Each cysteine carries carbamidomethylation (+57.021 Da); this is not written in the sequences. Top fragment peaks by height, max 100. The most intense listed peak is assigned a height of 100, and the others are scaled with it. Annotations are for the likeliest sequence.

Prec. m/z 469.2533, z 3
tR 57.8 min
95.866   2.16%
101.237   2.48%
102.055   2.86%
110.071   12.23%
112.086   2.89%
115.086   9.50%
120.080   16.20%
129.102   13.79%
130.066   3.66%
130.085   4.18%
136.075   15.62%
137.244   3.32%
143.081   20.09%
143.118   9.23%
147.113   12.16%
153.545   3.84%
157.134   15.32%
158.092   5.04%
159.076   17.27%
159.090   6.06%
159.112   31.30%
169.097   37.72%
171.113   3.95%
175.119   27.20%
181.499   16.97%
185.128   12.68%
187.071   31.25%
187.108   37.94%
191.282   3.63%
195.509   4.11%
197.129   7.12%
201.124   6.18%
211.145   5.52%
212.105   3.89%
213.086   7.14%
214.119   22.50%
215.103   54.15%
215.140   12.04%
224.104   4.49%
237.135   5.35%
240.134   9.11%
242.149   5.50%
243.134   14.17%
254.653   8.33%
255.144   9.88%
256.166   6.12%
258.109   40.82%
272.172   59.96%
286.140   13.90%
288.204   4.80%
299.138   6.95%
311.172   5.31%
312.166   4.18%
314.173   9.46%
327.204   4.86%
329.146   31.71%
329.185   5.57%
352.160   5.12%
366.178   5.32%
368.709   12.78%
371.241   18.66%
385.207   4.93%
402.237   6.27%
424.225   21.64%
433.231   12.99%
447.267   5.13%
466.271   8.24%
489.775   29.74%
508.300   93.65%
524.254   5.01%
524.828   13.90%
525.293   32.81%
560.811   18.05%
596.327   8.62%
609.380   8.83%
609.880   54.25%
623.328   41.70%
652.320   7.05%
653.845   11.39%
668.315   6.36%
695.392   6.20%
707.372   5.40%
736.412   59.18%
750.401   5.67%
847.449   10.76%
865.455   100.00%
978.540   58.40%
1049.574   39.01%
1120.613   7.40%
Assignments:
  175.119 y1 +R
  272.172 y2 +P
  371.241 y3 +V
  508.300 y4 +H
  254.653 y4^2+
  623.328 y5 +D
  312.166 y5^2+
  736.412 y6 +L
  368.709 y6^2+
  865.455 y7 +E
  433.231 y7^2+
  978.540 y8 +L
  489.775 y8^2+
  1049.574 y9 +A
  525.293 y9^2+
  1120.613 y10 +A
  560.811 y10^2+
  596.327 y11^2+ +A
  653.845 y12^2+ +D
  215.103 b2 +VD
  286.140 b3 +A
  158.092 y1-17
  255.144 y2-17
  847.449 y7-18
  424.225 y7-18^2+
  187.108 a2
  115.086 internal AA-28
  143.081 internal AA
  157.134 internal AL-28
  159.076 internal DA-28
  185.128 internal AL
  187.071 internal DA
  197.129 internal VP
  214.119 internal AAA
  215.140 internal LE-28
  237.135 internal HV
  243.134 internal LE
  256.166 internal AAL
  258.109 internal DAA
  314.173 internal ALE
  327.204 internal AAAL
  329.146 internal DAAA
  352.160 internal DHV
  366.178 internal LDH
  385.207 internal AALE
  102.055 immonium E
  110.071 immonium H
  112.086 immonium R-17
Rank 1: VDAAALELDHVPR [99%]
Mods: none | Calculated monoisotopic mass: 1404.7361 Da | Precursor mass error: +1.4 ppm | Intensity explained: 74% | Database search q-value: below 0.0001 | Organism: Toxoplasma gondii | Order not fixed by the main ion series: none

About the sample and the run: Material from Toxoplasma gondii ME49 was analysed. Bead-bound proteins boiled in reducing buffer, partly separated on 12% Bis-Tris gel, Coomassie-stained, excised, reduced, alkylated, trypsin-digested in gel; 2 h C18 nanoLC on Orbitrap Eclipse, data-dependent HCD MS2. Recorded for this sample: strain: ME49; extract: in-gel tryptic digest. Protease: trypsin. What were the spectra measured on? Orbitrap Eclipse.